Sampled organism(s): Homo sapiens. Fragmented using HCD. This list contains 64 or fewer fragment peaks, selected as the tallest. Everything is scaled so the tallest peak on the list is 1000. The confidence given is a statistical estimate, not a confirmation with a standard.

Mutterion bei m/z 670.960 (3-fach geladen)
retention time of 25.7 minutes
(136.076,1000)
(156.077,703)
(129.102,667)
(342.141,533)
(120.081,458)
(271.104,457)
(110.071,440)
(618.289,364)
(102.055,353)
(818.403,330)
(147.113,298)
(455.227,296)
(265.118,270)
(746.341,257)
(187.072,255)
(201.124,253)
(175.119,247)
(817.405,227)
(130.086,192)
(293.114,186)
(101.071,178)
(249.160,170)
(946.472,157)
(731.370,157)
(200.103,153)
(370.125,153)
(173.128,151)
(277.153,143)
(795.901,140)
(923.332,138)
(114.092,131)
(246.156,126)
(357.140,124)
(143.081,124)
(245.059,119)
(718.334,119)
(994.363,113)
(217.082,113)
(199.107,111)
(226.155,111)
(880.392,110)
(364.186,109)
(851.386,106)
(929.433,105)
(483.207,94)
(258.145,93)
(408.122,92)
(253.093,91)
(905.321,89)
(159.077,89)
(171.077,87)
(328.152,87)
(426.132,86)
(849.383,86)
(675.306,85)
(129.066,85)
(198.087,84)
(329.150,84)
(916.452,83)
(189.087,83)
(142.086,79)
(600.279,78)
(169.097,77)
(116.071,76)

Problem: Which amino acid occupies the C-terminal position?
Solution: H = histidine.

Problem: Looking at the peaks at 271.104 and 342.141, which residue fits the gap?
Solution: The interval measures 71.037 and matches alanine (A), residue mass 71.037.

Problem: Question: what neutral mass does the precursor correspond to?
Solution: (m/z − 1.00728) × 3 = 2009.858 Da.

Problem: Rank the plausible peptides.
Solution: YEGSGEDGGAAAQSLYIAN(+0.98)H
Estimated confidence: 99%
Other contenders: none in contention

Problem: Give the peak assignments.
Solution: 101.071 = Q immonium, 102.055 = E immonium, 110.071 = H immonium, 129.066 = int. GA, 136.076 = Y immonium, 143.081 = int. AA, 156.077 = y1+, 159.077 = int. EG-CO, 173.128 = int. SL-CO, 187.072 = int. EG, 200.103 = int. AQ, 201.124 = int. SL, 249.160 = int. LY-CO, 253.093 = y2-H2O+, 265.118 = a2+, 271.104 = y2+, 277.153 = int. LY, 293.114 = b2+, 342.141 = y3+, 364.186 = int. SLY, 455.227 = y4+, 618.289 = y5+, 731.370 = y6+, 818.403 = y7+, 905.321 = b10-H2O+, 923.332 = b10+, 929.433 = y8-NH3+, 946.472 = y8+

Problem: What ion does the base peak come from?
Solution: m/z 136.076 corresponds to Y immonium, i.e. the immonium ion of tyrosine.

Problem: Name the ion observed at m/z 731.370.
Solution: m/z 731.370 is labelled y6+, which refers to the last 6 residues (LYIANH), charge 1+.